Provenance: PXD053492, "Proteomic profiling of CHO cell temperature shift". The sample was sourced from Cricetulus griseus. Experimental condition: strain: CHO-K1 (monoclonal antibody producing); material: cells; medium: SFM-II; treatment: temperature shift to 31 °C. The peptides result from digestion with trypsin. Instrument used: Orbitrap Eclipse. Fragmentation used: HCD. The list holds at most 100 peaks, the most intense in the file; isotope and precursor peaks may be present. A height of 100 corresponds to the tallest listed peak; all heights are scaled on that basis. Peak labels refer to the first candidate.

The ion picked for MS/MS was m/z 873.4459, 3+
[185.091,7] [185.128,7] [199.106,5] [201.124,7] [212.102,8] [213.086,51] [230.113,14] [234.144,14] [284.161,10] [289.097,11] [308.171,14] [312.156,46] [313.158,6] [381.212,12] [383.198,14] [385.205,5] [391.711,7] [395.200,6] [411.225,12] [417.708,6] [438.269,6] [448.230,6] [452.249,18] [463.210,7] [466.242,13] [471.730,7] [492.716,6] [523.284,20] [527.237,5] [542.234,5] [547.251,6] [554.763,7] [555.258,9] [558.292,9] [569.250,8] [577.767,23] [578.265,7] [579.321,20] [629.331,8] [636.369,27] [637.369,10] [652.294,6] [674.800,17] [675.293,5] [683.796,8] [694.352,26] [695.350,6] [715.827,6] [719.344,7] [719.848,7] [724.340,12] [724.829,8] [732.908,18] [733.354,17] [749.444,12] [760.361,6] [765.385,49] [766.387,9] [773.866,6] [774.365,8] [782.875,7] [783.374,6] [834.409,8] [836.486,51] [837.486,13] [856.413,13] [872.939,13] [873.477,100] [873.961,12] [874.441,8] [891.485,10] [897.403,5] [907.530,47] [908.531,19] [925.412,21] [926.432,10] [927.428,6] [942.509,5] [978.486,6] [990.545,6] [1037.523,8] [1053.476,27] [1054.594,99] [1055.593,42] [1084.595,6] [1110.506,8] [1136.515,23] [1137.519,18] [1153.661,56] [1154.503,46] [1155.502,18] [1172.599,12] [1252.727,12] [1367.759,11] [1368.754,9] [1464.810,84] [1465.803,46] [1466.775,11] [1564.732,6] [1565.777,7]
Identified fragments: 234.144 [y2+ +SK]; 381.212 [y3+ +F]; 452.249 [y4+ +A]; 523.284 [y5+ +A]; 636.369 [y6+ +L]; 749.444 [y7+ +I]; 836.486 [y8+ +S]; 907.530 [y9+ +A]; 1054.594 [y10+ +F]; 1153.661 [y11+ +V]; 1252.727 [y12+ +V]; 1367.759 [y13+ +D]; 1464.810 [y14+ +P]; 732.908 [y14++]; 308.171 [b3+ +GIH]; 395.200 [b4+ +S]; 466.242 [b5+ +A]; 579.321 [b6+ +I]; 694.352 [b7+ +D]; 765.385 [b8+ +A]; 383.198 [b8++]; 925.412 [b9+ +C[+57.0215]]; 463.210 [b9++]; 1053.476 [b10+ +Q]; 527.237 [b10++]; 1154.503 [b11+ +T]; 577.767 [b11++]; 683.796 [b13++ +PD]; 733.354 [b14++ +V]; 1564.732 [b15+ +V]; 782.875 [b15++]; 856.413 [b16++ +F]; 448.230 [b5-H2O+]; 1136.515 [b11-H2O+]; 569.250 [b11-NH3++]; 674.800 [b13-H2O++]; 724.340 [b14-H2O++]; 724.829 [b14-NH3++]; 773.866 [b15-H2O++]; 774.365 [b15-NH3++]; 926.432 [b18-H2O++]; 185.091 [internal PD-CO]; 185.128 [internal AI]; 199.106 [internal TP]; 201.124 [internal SI]; 212.102 [internal QT-H2O]; 213.086 [internal PD]; 230.113 [internal QT]; 289.097 [internal C[+57.0215]Q]; 312.156 [internal PDV]; 411.225 [internal PDVV]; 558.292 [internal PDVVF]; 629.331 [internal PDVVFA]; 313.158 [internal PDV isotope]; 578.265 [b11++ isotope]; 637.369 [y6+ isotope]; 695.350 [b7+ isotope]; 766.387 [b8+ isotope]; 783.374 [b15++ isotope]; 837.486 [y8+ isotope]; 908.531 [y9+ isotope]; 1055.593 [y10+ isotope]; 1137.519 [b11-H2O+ isotope]; 1155.502 [b11+ isotope]; 1368.754 [y13+ isotope]; 1465.803 [y14+ isotope]
Suggested sequence: GIHSAIDAC[+57.0215]QTPDVVFASILAAFSK
Est. probability: 99%
PTMs: carbamidomethylation on C9
Elemental formula: C117H184N30O36S
Monoisotopic mass: 2617.3210 Da
Cleavages seen: 21 of 24
Observed mass: 2617.316 Da
Order not fixed by the main ion series: G1-H3, S24-K25